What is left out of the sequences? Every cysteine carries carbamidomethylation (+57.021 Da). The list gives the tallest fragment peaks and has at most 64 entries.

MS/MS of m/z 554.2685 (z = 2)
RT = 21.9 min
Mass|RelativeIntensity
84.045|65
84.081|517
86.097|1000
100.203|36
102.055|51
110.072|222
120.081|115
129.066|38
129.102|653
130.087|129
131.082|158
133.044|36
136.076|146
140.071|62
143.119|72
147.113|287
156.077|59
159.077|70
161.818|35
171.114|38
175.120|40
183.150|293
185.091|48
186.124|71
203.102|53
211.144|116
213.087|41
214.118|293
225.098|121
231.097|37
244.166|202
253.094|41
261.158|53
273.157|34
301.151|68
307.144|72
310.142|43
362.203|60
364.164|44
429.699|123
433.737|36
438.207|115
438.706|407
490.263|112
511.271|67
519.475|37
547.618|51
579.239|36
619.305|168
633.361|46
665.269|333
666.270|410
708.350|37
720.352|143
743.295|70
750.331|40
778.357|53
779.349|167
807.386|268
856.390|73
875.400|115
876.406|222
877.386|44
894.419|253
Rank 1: [+43.0058]-GLSSTEQTNK
How sure: 99%
Mods: carbamylation on the N-terminus
Elemental formula: C43H74N14O20
Calculated monoisotopic mass: 1106.5204 Da
Intensity explained: 56%
Protein match: Histone-lysine N-methyltransferase MECOM (MECOM, Q03112)
Position in protein: 514-523
Taxon: Homo sapiens
Measured neutral mass: 1106.522 Da
Stretches of unproven order: G1-L2
Fragment assignments: 86.10 = immonium L/I, 129.10 = y_1-H2O+, 84.08 = immonium K-NH3, 438.71 = y_8-H2O++, 214.12 = b_2+, 147.11 = y_1+, 807.39 = y_7+, 894.42 = y_8+, 876.41 = y_8-H2O+, 619.31 = y_5+, 720.35 = y_6+, 130.09 = y_1-NH3+, 490.26 = y_4+, 186.12 = a_2+, 301.15 = b_3+, 84.05 = immonium E-H2O, 362.20 = y_3+, 203.10 = internal-TE-CO, 261.16 = y_2+, 102.06 = immonium E, 877.39 = y_8-NH3+, 213.09 = internal-TE-H2O, 231.10 = internal-TE, 273.16 = a_3+

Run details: The specimen is from Homo sapiens. Recorded for this sample: strain: U2OS; treatment: untreated; time: 0 h; extract: His10-SUMO-2 conjugate purification (denaturing). Proteins were proteolysed with trypsin. Fragmentation was carried out by HCD.